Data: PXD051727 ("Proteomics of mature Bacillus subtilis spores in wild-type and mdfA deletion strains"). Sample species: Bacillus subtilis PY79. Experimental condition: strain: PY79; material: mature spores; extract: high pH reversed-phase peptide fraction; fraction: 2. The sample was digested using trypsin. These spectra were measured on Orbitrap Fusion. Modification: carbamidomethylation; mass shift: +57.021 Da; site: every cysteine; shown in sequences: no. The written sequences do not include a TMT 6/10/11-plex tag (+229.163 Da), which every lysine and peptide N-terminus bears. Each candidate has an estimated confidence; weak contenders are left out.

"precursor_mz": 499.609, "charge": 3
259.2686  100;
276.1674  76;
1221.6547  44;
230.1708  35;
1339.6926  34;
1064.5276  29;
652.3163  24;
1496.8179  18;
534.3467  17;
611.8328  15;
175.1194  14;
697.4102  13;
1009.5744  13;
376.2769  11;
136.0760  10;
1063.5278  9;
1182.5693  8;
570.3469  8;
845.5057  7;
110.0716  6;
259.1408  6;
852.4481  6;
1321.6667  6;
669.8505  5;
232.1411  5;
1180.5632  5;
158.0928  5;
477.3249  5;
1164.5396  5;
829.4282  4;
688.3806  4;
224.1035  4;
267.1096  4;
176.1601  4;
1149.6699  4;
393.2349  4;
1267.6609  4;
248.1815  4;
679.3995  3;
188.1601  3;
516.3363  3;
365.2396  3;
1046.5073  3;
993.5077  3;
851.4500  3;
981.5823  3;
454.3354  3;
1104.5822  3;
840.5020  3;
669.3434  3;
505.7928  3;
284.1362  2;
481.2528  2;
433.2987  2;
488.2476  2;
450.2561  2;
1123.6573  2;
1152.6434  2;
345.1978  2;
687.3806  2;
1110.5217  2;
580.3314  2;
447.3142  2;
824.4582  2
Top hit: YGSDKPDTR
ID confidence: confident, 99%
Alternatives: none close
Modifications: only the fixed ones
Molecular formula: C59[13C]8H107N15[15N]2O21
Theoretical neutral mass: 1495.8037 Da
Explained intensity: 43%
Order taken from the database: S3-D4, P6-D7
Matched peaks: y1 (175.1194), y2 (276.1674), y4 (488.2476), y5 (845.5057), y8 (1104.5822), b1 (393.2349), b2 (450.2561), b4 (652.3163), b5 (1009.5744), b7 (1221.6547), y1-NH3 (158.0928), y2-NH3 (259.1408), a1 (365.2396), a5 (981.5823), precursor (1496.8179), int(DKP) (570.3469), Imm-Y (136.0760), tag ion (230.1708)